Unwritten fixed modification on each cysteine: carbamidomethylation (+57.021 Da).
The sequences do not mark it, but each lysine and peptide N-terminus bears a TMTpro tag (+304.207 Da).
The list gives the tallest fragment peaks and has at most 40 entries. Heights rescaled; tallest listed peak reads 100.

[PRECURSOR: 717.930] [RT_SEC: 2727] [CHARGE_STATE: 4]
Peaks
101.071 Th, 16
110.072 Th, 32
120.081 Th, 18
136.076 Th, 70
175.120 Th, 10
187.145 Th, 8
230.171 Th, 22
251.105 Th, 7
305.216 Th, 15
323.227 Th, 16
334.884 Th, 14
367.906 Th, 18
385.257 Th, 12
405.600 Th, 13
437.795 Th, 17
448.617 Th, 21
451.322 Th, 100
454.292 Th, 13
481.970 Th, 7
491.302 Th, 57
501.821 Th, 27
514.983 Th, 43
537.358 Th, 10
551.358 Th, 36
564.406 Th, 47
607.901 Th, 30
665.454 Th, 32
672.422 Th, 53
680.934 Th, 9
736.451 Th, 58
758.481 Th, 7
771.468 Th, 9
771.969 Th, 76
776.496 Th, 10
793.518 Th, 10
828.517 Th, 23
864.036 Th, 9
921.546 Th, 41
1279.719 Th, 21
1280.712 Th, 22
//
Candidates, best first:
  KHQVLEQALADYAQTIK - 99%
Mods: only the fixed ones
Chemical formula: C111[13C]21H217N27[15N]6O36
Monoisotopic mass: 2867.6691 Da
Taxon: Mus musculus
Order not shown by the fragments: K1-H2, Y12-A13
Annotated peaks:
451.322  y1+
564.406  y2+
665.454  y3+
793.518  y4+
437.795  b2++
501.821  b3++
334.884  b3+++
551.358  b4++
367.906  b4+++
607.901  b5++
405.600  b5+++
672.422  b6++
448.617  b6+++
736.451  b7++
491.302  b7+++
771.969  b8++
514.983  b8+++
828.517  b9++
864.036  b10++
921.546  b11++
101.071  imm. Q
110.072  imm. H
136.076  imm. Y
305.216  tag ion

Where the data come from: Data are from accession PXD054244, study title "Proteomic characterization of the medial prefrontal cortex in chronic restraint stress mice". Sample species: Mus musculus. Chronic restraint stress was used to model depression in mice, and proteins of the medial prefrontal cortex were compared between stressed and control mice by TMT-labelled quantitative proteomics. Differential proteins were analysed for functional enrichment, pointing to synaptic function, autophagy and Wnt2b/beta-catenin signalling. Recorded for this sample: material: medial prefrontal cortex. Proteolysis: trypsin. Instrument used: Orbitrap Fusion Lumos.